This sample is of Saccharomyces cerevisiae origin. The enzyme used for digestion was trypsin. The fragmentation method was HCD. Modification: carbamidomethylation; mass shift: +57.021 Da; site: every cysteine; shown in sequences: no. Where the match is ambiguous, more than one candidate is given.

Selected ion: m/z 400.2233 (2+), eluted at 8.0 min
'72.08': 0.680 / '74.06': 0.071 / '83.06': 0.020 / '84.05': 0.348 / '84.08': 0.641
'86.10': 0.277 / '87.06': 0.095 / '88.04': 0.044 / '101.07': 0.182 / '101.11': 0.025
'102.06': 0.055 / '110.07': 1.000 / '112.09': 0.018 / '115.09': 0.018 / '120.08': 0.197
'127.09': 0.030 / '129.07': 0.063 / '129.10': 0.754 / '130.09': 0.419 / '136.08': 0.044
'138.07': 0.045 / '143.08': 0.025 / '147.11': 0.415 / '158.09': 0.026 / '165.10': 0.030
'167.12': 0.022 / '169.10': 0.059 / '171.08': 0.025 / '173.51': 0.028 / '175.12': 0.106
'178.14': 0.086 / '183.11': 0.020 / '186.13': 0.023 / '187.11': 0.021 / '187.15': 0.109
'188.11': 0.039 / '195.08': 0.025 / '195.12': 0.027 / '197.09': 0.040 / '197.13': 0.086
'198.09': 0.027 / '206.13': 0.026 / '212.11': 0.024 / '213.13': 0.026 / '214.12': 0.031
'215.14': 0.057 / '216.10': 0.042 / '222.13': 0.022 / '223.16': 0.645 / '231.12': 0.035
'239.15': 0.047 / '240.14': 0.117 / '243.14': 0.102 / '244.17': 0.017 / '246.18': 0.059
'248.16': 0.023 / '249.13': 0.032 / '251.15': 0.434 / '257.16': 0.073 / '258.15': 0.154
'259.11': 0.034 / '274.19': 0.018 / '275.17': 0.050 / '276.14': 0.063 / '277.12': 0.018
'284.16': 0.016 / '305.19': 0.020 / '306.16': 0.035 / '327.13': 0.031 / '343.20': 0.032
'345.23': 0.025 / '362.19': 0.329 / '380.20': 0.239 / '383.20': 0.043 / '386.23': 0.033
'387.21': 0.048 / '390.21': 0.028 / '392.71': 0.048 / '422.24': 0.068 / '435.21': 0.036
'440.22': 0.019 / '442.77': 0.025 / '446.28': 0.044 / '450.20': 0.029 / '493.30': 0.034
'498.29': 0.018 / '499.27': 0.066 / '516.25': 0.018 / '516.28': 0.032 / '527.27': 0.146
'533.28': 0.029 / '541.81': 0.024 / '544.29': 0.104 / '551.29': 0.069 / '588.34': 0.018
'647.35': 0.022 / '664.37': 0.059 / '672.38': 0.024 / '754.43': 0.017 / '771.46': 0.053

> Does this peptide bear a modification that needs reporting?
No.

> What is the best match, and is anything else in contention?
NPNDIVK
ID confidence: 90%
Lower-ranked matches: none close

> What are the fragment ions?
72.08 [imm(V)], 84.08 [imm(K-17)], 86.10 [imm(L/I)], 87.06 [a1], 88.04 [imm(D)], 101.11 [imm(K)], 129.10 [y1-18], 130.09 [y1-17], 147.11 [y1], 195.08 [b2-17], 212.11 [b2], 246.18 [y2], 343.20 [y6(2+)], 588.34 [y5]